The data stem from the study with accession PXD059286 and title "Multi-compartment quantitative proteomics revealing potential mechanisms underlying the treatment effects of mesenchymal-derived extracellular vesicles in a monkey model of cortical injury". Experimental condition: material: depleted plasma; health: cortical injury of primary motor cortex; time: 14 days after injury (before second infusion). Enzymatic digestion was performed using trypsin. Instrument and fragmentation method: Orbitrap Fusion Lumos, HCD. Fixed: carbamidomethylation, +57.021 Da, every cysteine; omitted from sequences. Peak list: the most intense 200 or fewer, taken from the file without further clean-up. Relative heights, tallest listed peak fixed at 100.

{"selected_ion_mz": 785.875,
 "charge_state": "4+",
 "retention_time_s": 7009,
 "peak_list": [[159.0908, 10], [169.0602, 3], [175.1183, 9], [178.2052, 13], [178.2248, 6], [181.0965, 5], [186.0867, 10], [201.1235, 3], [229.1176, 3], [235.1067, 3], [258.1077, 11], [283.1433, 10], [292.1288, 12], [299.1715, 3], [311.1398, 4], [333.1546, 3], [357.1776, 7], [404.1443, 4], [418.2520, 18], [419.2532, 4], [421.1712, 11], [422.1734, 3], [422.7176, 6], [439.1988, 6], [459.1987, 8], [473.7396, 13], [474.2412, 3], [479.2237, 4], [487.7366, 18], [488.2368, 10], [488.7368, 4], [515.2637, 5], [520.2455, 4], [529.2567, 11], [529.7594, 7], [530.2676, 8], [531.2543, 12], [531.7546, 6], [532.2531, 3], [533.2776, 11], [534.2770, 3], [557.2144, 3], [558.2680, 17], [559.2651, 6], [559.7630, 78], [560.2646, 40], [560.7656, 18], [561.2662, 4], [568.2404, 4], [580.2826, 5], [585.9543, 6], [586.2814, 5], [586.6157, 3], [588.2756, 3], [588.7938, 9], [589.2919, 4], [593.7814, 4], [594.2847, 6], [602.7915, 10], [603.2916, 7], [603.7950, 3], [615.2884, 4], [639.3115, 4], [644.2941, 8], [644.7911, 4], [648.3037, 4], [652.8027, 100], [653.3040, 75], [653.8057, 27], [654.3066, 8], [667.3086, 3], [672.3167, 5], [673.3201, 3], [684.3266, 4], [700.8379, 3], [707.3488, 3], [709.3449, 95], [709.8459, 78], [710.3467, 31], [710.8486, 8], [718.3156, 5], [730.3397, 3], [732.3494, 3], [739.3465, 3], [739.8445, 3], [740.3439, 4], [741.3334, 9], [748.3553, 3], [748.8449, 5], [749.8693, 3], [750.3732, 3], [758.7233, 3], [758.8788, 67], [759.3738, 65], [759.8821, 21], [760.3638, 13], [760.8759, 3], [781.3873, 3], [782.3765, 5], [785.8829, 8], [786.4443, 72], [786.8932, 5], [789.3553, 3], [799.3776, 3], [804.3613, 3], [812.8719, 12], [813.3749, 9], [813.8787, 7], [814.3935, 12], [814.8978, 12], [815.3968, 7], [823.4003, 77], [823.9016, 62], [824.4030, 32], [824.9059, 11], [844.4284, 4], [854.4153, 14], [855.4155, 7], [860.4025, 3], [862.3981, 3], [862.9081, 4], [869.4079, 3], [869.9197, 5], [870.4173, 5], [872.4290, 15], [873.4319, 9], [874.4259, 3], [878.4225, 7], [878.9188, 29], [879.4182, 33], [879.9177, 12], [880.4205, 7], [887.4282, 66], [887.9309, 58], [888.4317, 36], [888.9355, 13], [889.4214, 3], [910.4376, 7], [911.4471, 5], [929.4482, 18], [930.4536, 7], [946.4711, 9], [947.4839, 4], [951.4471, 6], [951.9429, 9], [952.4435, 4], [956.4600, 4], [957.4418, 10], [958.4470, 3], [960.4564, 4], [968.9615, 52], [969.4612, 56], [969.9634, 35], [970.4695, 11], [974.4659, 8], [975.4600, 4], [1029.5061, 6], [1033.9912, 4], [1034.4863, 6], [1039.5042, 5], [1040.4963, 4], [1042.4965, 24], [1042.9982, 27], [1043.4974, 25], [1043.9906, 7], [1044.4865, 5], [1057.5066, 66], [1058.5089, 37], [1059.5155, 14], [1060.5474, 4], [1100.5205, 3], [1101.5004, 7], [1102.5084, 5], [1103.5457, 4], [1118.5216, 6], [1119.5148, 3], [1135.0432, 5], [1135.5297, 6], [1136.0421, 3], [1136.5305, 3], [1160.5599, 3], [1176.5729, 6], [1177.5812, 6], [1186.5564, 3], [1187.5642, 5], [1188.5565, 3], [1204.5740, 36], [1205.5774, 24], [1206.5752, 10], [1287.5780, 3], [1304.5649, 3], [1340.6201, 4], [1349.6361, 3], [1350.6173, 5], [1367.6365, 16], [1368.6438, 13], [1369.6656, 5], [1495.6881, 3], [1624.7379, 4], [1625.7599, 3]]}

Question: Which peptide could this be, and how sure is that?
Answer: FSSHVGGSLGQFYQEVLWGSPAASDDSRR
Match confidence: 99%
Lower-ranked matches: none found

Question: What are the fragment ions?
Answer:
- 159.0908: imm. W
- 175.1183: y1
- 186.0867: int. GQ
- 201.1235: int. SL
- 229.1176: int. EV
- 235.1067: b2
- 258.1077: int. QE
- 283.1433: int. FY-CO
- 292.1288: int. YQ
- 299.1715: int. LGQ
- 311.1398: int. FY
- 333.1546: int. GQF
- 357.1776: int. QEV
- 418.2520: y3
- 419.2532: y3+i
- 421.1712: int. YQE
- 422.1734: int. YQE+i
- 439.1988: int. QFY
- 459.1987: b4
- 479.2237: y9-NH3(2+)
- 487.7366: y9(2+)
- 488.2368: y9(2+)+i
- 488.7368: y9(2+)+2i
- 515.2637: y4-H2O
- 529.2567: b11(2+)
- 529.7594: b11(2+)+i
- 531.2543: y10(2+)
- 531.7546: y10(2+)+i
- 532.2531: y10(2+)+2i
- 533.2776: y4
- 534.2770: y4+i
- 558.2680: b5
- 559.7630: y11(2+)
- 560.2646: y11(2+)+i
- 560.7656: y11(2+)+2i
- 561.2662: y11(2+)+3i
- 568.2404: int. FYQE
- 593.7814: b12-H2O(2+)
- 594.2847: b12-H2O(2+)+i
- 602.7915: b12(2+)
- 603.2916: b12(2+)+i
- 603.7950: b12(2+)+2i
- 615.2884: b6
- 644.2941: y12-NH3(2+)
- 644.7911: y12-NH3(2+)+i
- 648.3037: y5
- 652.8027: y12(2+)
- 653.3040: y12(2+)+i
- 653.8057: y12(2+)+2i
- 654.3066: y12(2+)+3i
- 672.3167: b7
- 673.3201: b7+i
- 684.3266: b13(2+)
- 700.8379: y13-NH3(2+)
- 709.3449: y13(2+)
- 709.8459: y13(2+)+i
- 710.3467: y13(2+)+2i
- 710.8486: y13(2+)+3i
- 718.3156: y6-NH3
- 739.3465: b14-H2O(2+)
- 739.8445: b14-NH3(2+)
- 740.3439: b14-NH3(2+)+i
- 741.3334: b8-H2O
- 748.3553: b14(2+)
- 749.8693: y14-H2O(2+)
- 750.3732: y14-H2O(2+)+i
- 758.8788: y14(2+)
- 759.3738: y14(2+)+i
- 759.8821: y14(2+)+2i
- 789.3553: y7-NH3
- 804.3613: b15-NH3(2+)
- 812.8719: b15(2+)
- 813.3749: b15(2+)+i
- 813.8787: b15(2+)+2i
- 814.3935: y15-H2O(2+)
- 814.8978: y15-H2O(2+)+i
- 815.3968: y15-H2O(2+)+2i
- 823.4003: y15(2+)
- 823.9016: y15(2+)+i
- 824.4030: y15(2+)+2i
- 824.9059: y15(2+)+3i
- 844.4284: a9
- 854.4153: b9-H2O
- 855.4155: b9-H2O+i
- 872.4290: b9
- 873.4319: b9+i
- 878.4225: y16-H2O(2+)
- 878.9188: y16-NH3(2+)
- 879.4182: y16-NH3(2+)+i
- 879.9177: y16-NH3(2+)+2i
- 880.4205: y16-NH3(2+)+3i
- 887.4282: y16(2+)
- 887.9309: y16(2+)+i
- 888.4317: y16(2+)+2i
- 888.9355: y16(2+)+3i
- 910.4376: b17-NH3(2+)
- 929.4482: b10
- 930.4536: b10+i
- 956.4600: y9-H2O
- 957.4418: y9-NH3
- 958.4470: y9-NH3+i
- 960.4564: y17-NH3(2+)
- 968.9615: y17(2+)
- 969.4612: y17(2+)+i
- 969.9634: y17(2+)+2i
- 970.4695: y17(2+)+3i
- 974.4659: y9
- 1029.5061: a11
- 1033.9912: y18-NH3(2+)
- 1034.4863: y18-NH3(2+)+i
- 1039.5042: b11-H2O
- 1042.4965: y18(2+)
- 1042.9982: y18(2+)+i
- 1043.4974: y18(2+)+2i
- 1043.9906: y18(2+)+3i
- 1057.5066: b11
- 1058.5089: b11+i
- 1059.5155: b11+2i
- 1101.5004: y11-NH3
- 1102.5084: y11-NH3+i
- 1118.5216: y11
- 1135.0432: y20(2+)
- 1176.5729: a12
- 1177.5812: a12+i
- 1186.5564: b12-H2O
- 1204.5740: b12
- 1205.5774: b12+i
- 1206.5752: b12+2i
- 1287.5780: y12-NH3
- 1349.6361: b13-H2O
- 1350.6173: b13-NH3
- 1367.6365: b13
- 1368.6438: b13+i
- 1495.6881: b14
- 1624.7379: b15

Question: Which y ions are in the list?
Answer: y1, y3, y4, y5, y9, y10, y11, y12, y13, y14, y15, y16, y17, y18 and y20.

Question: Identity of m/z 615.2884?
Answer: The peak at m/z 615.2884 comes from b6, that is, the first 6 residues (FSSHVG), charge 1+.

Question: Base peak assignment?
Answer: Ion y12(2+) is the peak at m/z 652.8027: the last 12 residues (WGSPAASDDSRR), charge 2+.

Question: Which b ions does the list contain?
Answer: b2, b4, b5, b6, b7, b9, b10, b11, b12, b13, b14 and b15.